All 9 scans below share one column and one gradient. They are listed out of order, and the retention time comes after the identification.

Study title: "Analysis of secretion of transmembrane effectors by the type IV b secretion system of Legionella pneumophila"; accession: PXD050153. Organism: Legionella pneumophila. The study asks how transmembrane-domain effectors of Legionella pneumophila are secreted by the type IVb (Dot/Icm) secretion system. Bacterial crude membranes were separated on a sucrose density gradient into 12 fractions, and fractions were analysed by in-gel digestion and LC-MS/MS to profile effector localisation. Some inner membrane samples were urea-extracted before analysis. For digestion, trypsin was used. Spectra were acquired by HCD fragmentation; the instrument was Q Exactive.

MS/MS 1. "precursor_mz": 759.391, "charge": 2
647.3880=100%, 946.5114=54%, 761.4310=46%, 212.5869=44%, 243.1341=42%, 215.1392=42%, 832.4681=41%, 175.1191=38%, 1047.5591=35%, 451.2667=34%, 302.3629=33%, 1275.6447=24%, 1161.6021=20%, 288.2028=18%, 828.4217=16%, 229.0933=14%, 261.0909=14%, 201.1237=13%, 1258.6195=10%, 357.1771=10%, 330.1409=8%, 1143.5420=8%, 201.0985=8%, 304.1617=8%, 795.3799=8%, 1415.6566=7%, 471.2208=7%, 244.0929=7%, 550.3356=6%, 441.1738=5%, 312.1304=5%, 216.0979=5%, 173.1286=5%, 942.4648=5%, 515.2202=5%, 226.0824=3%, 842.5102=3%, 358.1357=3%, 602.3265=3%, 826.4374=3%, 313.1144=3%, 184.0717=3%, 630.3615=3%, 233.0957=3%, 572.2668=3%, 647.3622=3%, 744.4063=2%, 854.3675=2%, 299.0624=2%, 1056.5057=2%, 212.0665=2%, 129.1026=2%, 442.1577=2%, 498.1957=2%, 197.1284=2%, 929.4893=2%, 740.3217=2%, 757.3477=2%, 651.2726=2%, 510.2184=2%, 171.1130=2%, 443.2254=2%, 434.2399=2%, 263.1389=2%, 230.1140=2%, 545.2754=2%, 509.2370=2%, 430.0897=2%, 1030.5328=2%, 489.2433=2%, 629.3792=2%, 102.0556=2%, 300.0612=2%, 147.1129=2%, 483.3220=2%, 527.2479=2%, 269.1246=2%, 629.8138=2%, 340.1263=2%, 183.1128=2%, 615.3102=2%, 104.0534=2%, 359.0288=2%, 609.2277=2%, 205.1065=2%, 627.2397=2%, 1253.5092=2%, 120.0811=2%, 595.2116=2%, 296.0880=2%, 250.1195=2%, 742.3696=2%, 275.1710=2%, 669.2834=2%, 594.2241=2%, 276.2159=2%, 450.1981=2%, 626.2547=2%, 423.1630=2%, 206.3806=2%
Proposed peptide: IENNTNANPVYIR (very high)
Assignments: y1 (175.1191); y2 (288.2028); y3 (451.2667); y4 (550.3356); y5 (647.3880); y6 (761.4310); y7 (832.4681); y8 (946.5114); y9 (1047.5591); y10 (1161.6021); y11 (1275.6447); b2 (243.1341); b3 (357.1771); b4 (471.2208); b5 (572.2668); b7 (757.3477); y3-NH3 (434.2399); y5-NH3 (630.3615); y6-NH3 (744.4063); y8-NH3 (929.4893); y9-NH3 (1030.5328); y11-NH3 (1258.6195); y11-NH3(2+) (629.8138); b6-NH3 (669.2834); b7-NH3 (740.3217); b8-NH3 (854.3675); a2 (215.1392); a4 (443.2254); internal-PV (197.1284); internal-NN-CO (201.0985); internal-NT (216.0979); internal-EN-H2O (226.0824); internal-NN (229.0933); internal-EN (244.0929); internal-VY (263.1389); internal-NNT-H2O (312.1304); internal-NNT (330.1409); internal-ENN-H2O (340.1263); internal-ENN (358.1357); imm(E) (102.0556)
Retention time: 21.2 min

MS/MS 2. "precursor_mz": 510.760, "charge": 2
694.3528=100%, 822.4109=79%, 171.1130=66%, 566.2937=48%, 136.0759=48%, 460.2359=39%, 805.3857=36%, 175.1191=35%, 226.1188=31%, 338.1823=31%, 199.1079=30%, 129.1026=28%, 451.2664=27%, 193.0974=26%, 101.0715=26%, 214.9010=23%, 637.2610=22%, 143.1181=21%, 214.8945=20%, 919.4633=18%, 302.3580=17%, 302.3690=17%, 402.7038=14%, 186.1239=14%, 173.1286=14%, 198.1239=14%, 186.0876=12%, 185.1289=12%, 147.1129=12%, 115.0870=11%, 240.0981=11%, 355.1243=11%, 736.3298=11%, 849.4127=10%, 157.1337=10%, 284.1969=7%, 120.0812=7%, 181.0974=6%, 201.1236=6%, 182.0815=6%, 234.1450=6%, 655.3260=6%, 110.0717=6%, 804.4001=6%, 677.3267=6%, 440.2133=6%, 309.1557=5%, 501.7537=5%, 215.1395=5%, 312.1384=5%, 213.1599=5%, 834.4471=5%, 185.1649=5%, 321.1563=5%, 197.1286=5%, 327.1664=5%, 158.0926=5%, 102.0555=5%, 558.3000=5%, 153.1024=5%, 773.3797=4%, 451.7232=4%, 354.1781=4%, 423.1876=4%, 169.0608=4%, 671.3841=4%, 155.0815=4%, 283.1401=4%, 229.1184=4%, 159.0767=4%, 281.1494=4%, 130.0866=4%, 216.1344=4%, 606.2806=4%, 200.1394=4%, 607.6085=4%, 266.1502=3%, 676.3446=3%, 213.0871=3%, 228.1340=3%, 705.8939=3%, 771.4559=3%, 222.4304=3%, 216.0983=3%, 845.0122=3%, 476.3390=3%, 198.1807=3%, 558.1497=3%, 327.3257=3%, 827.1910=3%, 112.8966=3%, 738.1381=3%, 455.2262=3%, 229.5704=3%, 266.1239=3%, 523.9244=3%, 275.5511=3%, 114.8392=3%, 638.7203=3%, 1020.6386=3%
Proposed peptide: TPQQDIYR (very high)
Assignments: y1 (175.1191); y2 (338.1823); y3 (451.2664); y4 (566.2937); y5 (694.3528); y6 (822.4109); y7 (919.4633); y7(2+) (460.2359); b2 (199.1079); b3 (327.1664); b4 (455.2262); y1-NH3 (158.0926); y2-NH3 (321.1563); y5-H2O (676.3446); y5-NH3 (677.3267); y6-H2O (804.4001); y6-NH3 (805.3857); y6-H2O(2+) (402.7038); y7-NH3(2+) (451.7232); b2-H2O (181.0974); b3-H2O (309.1557); a2 (171.1130); precursor-H2O(2+) (501.7537); internal-PQ-CO (198.1239); internal-DI-CO (201.1236); internal-PQ (226.1188); internal-DI (229.1184); internal-PQQ (354.1781); imm(Q) (101.0715); imm(Y) (136.0759)
Retention time: 14.2 min

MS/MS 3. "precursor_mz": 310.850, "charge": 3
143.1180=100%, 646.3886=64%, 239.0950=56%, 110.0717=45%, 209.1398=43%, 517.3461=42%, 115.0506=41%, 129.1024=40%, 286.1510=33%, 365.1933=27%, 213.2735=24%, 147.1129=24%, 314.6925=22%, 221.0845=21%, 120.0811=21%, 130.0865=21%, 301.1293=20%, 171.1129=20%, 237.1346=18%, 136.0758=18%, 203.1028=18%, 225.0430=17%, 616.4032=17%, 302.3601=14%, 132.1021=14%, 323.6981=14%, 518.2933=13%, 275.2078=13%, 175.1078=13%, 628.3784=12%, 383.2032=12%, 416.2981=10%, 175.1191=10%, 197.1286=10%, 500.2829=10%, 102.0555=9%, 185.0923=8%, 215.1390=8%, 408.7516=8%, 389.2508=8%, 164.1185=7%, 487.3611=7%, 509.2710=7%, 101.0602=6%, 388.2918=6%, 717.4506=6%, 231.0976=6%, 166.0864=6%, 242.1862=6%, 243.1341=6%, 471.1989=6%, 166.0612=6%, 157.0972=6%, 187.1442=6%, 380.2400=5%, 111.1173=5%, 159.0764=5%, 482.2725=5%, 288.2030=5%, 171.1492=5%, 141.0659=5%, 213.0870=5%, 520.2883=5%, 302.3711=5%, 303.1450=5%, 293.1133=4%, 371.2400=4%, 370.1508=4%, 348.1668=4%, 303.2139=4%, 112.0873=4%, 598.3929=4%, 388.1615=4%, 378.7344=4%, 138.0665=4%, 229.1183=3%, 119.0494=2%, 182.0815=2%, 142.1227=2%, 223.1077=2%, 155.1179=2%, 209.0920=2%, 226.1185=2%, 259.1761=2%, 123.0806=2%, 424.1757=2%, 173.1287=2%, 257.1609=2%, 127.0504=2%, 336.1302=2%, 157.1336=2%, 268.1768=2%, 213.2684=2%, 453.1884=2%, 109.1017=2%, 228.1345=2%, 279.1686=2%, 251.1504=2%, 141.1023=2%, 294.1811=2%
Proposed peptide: GGGIETLRK (very high)
Assignments: y1 (147.1129); y2 (303.2139); y3 (416.2981); y4 (517.3461); y4(2+) (259.1761); y5 (646.3886); y5(2+) (323.6981); y6(2+) (380.2400); y7(2+) (408.7516); b2 (115.0506); y1-H2O (129.1024); y1-NH3 (130.0865); y5-H2O (628.3784); y5-H2O(2+) (314.6925); internal-GGI (228.1345); internal-TLR (371.2400); internal-ETLR (500.2829); imm(E) (102.0555); imm(R-NH3) (112.0873)
Retention time: 11.7 min

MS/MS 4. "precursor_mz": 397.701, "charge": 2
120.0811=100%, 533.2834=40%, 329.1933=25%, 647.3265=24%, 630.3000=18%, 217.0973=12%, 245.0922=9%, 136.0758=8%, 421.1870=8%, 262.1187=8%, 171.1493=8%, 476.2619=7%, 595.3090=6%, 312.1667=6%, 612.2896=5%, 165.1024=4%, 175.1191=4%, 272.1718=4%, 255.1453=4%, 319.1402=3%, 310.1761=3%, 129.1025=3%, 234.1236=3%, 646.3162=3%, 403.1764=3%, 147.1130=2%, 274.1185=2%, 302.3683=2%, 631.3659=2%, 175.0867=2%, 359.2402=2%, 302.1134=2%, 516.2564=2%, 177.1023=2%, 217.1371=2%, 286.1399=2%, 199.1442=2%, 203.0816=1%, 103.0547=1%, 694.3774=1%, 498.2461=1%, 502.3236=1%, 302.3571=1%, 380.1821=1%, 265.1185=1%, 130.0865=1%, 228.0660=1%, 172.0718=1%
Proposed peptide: FNGFGPR (very high)
Assignments: y1 (175.1191); y2 (272.1718); y3 (329.1933); y4 (476.2619); y5 (533.2834); y6 (647.3265); b2 (262.1187); b3 (319.1402); y2-NH3 (255.1453); y3-NH3 (312.1667); y5-NH3 (516.2564); y6-NH3 (630.3000); b2-NH3 (245.0922); b3-NH3 (302.1134); a2 (234.1236); internal-NG (172.0718); imm(F) (120.0811)
Retention time: 20.2 min

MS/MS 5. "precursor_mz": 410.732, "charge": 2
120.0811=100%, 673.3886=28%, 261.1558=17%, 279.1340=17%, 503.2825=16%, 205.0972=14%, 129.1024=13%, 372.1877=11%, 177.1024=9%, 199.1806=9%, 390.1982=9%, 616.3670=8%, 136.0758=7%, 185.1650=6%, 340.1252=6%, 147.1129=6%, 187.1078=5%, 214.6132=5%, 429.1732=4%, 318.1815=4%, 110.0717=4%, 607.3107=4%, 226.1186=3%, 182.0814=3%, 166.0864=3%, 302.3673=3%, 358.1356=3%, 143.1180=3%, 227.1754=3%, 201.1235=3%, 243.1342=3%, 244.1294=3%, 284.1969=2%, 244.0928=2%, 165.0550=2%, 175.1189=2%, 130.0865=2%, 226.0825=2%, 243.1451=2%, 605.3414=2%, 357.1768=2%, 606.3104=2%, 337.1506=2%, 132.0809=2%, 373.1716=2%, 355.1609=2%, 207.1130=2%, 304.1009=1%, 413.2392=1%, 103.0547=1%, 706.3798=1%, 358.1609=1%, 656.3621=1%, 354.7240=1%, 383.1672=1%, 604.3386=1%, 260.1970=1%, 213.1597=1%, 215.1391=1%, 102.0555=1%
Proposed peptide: FGLIENK (very high)
Assignments: y1 (147.1129); y2 (261.1558); y3 (390.1982); y4 (503.2825); y5 (616.3670); y6 (673.3886); b2 (205.0972); b3 (318.1815); y1-H2O (129.1024); y1-NH3 (130.0865); y2-H2O (243.1451); y2-NH3 (244.1294); y3-H2O (372.1877); y3-NH3 (373.1716); y6-NH3 (656.3621); a2 (177.1024); internal-LI-CO (199.1806); internal-IE-CO (215.1391); internal-EN-H2O (226.0825); internal-LI (227.1754); internal-IE (243.1342); internal-EN (244.0928); internal-GLI (284.1969); internal-IEN (357.1768); internal-GLIE (413.2392); imm(E) (102.0555); imm(F) (120.0811)
Retention time: 24.1 min

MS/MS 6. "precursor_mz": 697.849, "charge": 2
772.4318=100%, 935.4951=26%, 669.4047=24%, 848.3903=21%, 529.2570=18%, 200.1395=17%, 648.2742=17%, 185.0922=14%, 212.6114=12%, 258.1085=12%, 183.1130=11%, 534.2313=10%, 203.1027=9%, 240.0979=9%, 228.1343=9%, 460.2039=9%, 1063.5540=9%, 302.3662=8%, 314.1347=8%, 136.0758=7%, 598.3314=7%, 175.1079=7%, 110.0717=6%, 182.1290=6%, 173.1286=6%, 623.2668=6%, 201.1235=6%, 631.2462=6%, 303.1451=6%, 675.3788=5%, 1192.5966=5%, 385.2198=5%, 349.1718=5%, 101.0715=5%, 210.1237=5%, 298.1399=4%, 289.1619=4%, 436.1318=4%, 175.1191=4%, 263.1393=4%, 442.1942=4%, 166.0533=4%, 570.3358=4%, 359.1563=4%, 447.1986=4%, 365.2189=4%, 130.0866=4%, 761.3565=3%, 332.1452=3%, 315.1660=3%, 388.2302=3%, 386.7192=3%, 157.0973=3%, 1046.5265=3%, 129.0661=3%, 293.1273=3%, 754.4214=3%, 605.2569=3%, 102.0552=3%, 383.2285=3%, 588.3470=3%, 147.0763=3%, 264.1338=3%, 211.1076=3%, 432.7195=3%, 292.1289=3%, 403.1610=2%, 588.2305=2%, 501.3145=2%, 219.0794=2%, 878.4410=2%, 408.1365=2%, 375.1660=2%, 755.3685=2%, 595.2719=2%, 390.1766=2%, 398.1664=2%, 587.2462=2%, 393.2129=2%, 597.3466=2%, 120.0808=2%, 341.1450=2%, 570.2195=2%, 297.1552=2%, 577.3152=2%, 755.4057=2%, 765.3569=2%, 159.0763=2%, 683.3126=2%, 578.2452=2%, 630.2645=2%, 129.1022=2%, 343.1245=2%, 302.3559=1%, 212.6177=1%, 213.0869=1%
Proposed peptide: TTEQYPSSLVNR (very high)
Assignments: y1 (175.1191); y2 (289.1619); y3 (388.2302); y4 (501.3145); y5 (588.3470); y6 (675.3788); y7 (772.4318); y7(2+) (386.7192); y8 (935.4951); y9 (1063.5540); y10 (1192.5966); b2 (203.1027); b3 (332.1452); b4 (460.2039); b5 (623.2668); y5-H2O (570.3358); y7-H2O (754.4214); y7-NH3 (755.4057); y9-NH3 (1046.5265); b2-H2O (185.0922); b3-H2O (314.1347); b4-H2O (442.1942); b5-H2O (605.2569); a2 (175.1079); a5 (595.2719); internal-SL-CO (173.1286); internal-SL-H2O (183.1130); internal-SL (201.1235); internal-EQ-H2O (240.0979); internal-EQ (258.1085); internal-QY-CO (264.1338); internal-QY (292.1289); internal-TEQ-H2O (341.1450); internal-TEQ (359.1563); imm(Q) (101.0715); imm(E) (102.0552); imm(Y) (136.0758)
Retention time: 21.7 min

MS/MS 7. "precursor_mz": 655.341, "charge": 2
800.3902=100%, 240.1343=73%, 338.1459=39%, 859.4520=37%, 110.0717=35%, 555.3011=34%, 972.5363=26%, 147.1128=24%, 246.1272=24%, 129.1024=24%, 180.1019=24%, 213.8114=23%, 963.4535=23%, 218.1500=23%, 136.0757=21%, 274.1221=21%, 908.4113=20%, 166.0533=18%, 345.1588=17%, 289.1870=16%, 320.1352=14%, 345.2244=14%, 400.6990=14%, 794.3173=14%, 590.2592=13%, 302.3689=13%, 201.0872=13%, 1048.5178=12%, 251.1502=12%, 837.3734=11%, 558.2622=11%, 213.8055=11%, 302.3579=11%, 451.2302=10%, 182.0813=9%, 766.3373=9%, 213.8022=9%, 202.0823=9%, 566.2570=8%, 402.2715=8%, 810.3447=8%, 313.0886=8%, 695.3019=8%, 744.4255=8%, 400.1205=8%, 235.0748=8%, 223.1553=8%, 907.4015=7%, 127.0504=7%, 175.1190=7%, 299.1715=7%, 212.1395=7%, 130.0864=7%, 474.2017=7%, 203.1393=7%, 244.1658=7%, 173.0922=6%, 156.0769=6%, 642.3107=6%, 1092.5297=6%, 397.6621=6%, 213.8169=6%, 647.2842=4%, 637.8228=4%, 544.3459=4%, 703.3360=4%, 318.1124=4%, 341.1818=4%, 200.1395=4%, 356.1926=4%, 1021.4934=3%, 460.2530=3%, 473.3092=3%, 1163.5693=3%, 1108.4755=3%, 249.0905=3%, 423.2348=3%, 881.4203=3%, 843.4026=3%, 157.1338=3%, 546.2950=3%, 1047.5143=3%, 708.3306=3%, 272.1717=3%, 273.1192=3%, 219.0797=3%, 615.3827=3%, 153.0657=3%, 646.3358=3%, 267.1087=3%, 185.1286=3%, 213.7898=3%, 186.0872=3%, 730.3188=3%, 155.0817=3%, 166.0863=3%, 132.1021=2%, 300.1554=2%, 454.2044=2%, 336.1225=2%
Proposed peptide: AEHLDEAAALAAK (very high)
Assignments: y1 (147.1128); y2 (218.1500); y3 (289.1870); y4 (402.2715); y5 (473.3092); y6 (544.3459); y7 (615.3827); y8 (744.4255); y9 (859.4520); y10 (972.5363); y11(2+) (555.3011); b2 (201.0872); b3 (338.1459); b4 (451.2302); b5 (566.2570); b6 (695.3019); b7 (766.3373); b8 (837.3734); b9 (908.4113); b10 (1021.4934); b11 (1092.5297); b12 (1163.5693); y1-H2O (129.1024); y1-NH3 (130.0864); y2-H2O (200.1395); y11-H2O(2+) (546.2950); b3-H2O (320.1352); a2 (173.0922); a4 (423.2348); precursor-H2O(2+) (646.3358); imm(H) (110.0717)
Retention time: 19.2 min

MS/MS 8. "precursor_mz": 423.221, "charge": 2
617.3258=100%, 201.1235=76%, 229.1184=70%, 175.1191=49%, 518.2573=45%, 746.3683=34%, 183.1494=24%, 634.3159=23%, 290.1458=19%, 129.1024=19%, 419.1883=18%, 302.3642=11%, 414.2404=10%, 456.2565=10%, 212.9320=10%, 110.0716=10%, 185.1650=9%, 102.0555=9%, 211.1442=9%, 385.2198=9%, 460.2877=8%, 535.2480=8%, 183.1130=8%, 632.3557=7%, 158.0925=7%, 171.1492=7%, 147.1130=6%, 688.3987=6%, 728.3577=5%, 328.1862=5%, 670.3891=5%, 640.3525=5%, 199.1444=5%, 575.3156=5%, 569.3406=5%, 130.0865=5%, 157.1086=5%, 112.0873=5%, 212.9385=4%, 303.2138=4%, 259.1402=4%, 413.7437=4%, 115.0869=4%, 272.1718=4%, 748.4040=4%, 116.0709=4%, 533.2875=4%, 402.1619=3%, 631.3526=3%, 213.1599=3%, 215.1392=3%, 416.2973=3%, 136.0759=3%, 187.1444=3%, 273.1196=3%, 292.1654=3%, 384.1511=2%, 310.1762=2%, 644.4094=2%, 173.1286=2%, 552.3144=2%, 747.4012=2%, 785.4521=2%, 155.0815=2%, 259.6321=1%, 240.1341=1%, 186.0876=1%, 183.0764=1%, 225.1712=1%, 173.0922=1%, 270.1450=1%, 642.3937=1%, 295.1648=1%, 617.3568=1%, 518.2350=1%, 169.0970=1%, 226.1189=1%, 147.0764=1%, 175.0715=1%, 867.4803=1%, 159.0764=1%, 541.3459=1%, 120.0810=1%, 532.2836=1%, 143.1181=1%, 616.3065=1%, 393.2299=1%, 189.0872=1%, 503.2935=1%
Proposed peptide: VEVVEDR (very high)
Assignments: y1 (175.1191); y2 (290.1458); y3 (419.1883); y4 (518.2573); y4(2+) (259.6321); y5 (617.3258); y6 (746.3683); b2 (229.1184); b3 (328.1862); y1-H2O (157.1086); y1-NH3 (158.0925); y2-NH3 (273.1196); y3-NH3 (402.1619); y6-H2O (728.3577); b3-H2O (310.1762); a2 (201.1235); internal-VV-CO (171.1492); internal-VV (199.1444); imm(E) (102.0555); imm(R-NH3) (112.0873)
Retention time: 11.6 min

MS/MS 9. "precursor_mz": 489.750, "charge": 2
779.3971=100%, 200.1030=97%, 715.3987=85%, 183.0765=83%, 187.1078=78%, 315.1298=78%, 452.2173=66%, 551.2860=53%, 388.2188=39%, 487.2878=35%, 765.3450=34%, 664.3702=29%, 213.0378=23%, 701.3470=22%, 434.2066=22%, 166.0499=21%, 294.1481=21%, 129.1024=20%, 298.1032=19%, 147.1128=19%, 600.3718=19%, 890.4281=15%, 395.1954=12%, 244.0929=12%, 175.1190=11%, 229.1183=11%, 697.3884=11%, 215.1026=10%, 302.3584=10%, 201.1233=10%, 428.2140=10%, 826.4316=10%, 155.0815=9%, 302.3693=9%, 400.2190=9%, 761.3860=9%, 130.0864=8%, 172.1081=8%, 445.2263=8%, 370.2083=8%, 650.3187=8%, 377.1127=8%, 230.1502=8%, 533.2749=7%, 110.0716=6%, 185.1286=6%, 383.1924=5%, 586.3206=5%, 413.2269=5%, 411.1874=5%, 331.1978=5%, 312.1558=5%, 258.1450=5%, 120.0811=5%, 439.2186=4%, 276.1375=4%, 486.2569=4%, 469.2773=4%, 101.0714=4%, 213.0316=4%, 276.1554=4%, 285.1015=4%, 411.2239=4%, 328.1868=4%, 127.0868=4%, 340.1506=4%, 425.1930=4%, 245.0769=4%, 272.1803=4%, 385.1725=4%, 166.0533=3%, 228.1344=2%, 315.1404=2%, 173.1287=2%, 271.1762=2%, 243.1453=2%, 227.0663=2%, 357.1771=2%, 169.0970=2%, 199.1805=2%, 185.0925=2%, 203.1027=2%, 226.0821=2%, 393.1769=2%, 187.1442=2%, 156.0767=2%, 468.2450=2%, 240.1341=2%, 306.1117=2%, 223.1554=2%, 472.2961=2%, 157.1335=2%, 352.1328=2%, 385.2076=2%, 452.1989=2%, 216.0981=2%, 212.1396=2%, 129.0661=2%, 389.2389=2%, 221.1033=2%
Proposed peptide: AQDLVGTM[Oxidation]K (very high)
Assignments: y1 (147.1128); y2 (294.1481); y3 (395.1954); y4 (452.2173); y5 (551.2860); y6 (664.3702); y7 (779.3971); b2 (200.1030); b3 (315.1298); b4 (428.2140); y1-H2O (129.1024); y1-NH3 (130.0864); y2-CH4SO (230.1502); y2-H2O (276.1375); y3-CH4SO (331.1978); y4-CH4SO (388.2188); y4-H2O (434.2066); y5-CH4SO (487.2878); y5-H2O (533.2749); y6-CH4SO (600.3718); y7-CH4SO (715.3987); y7-H2O (761.3860); y8-NH3 (890.4281); y8-H2O(2+) (445.2263); b2-NH3 (183.0765); b3-NH3 (298.1032); b4-NH3 (411.1874); a2 (172.1081); a4 (400.2190); internal-DL-CO (201.1233); internal-QD-CO (216.0981); internal-DL (229.1183); internal-VGT-H2O (240.1341); internal-QD (244.0929); internal-VGT (258.1450); internal-GTM[Oxidation] (306.1117); internal-DLV (328.1868); internal-QDL (357.1771); internal-DLVG (385.2076); imm(Q) (101.0714)
Retention time: 11.8 min